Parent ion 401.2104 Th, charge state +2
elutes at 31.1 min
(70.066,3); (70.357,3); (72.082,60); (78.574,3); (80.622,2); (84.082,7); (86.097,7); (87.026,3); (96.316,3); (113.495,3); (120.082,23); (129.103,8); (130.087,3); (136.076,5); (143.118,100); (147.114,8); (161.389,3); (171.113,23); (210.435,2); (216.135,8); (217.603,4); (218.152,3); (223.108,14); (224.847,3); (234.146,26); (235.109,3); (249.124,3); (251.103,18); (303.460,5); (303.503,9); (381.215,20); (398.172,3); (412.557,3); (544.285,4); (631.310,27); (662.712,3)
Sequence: AVSYFSK, probability 0.99
Elemental formula: C38H56N8O11 | Theoretical neutral mass: 800.4069 Da | Bond coverage: 5 of 6 | From protein: Clathrin heavy chain (Chc, P29742) | Observed mass: 800.406 Da
What each peak is: imm. V at 72.082 | imm. K-NH3 at 84.082 | imm. F at 120.082 | y1-H2O at 129.103 | y1-NH3 at 130.087 | imm. Y at 136.076 | a2 at 143.118 | y1 at 147.114 | b2 at 171.113 | y2-H2O at 216.135 | SY-CO internal at 223.108 | y2 at 234.146 | FS internal at 235.109 | SY internal at 251.103 | y3 at 381.215 | SYF internal at 398.172 | y4 at 544.285 | y5 at 631.310

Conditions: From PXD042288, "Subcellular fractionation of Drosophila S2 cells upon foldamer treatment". The sample analysed here came from Drosophila melanogaster. The sample: material: cultured cells; medium: Schneider's Drosophila medium; time: 48 h. Digestion enzyme: trypsin. Acquisition: HCD on Q Exactive HF.